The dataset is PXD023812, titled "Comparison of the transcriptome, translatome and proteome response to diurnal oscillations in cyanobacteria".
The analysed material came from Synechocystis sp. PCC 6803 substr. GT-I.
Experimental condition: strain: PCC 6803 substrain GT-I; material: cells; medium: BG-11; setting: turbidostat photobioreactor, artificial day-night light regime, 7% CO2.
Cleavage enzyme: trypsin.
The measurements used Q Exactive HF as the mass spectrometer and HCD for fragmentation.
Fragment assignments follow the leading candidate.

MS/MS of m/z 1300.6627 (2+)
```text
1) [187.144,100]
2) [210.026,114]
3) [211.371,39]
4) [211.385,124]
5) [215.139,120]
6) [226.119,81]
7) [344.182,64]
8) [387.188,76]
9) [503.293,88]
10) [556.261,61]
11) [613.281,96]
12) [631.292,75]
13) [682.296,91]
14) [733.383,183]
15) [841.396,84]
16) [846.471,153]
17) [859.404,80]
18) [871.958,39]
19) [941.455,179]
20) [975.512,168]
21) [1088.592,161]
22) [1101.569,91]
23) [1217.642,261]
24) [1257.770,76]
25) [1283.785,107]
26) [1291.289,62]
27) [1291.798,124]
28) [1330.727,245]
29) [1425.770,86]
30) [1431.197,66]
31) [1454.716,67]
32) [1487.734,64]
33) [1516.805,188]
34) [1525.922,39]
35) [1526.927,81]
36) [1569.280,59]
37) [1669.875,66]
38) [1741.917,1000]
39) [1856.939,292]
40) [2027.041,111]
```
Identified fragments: 503.29 -> y4+, 733.38 -> y6+ +TE, 846.47 -> y7+ +I, 975.51 -> y8+ +E, 1088.59 -> y9+ +L, 1217.64 -> y10+ +E, 1330.73 -> y11+ +L, 1516.81 -> y12+ +W, 1741.92 -> y14+ +PQ, 1856.94 -> y15+ +D, 2027.04 -> y17+ +GL, 215.14 -> b2+ +TL, 344.18 -> b3+ +E, 631.29 -> b6+ +ETG, 859.40 -> b8+ +LD, 556.26 -> b5-H2O+, 613.28 -> b6-H2O+, 841.40 -> b8-H2O+, 187.14 -> a2+, 226.12 -> internal PQ, 387.19 -> internal TGLD
First choice: TLEETGLDPQWLELEITENTLR
Match confidence: confident, 99%
PTMs: none
Matched intensity: 70%
Organism: Synechocystis sp.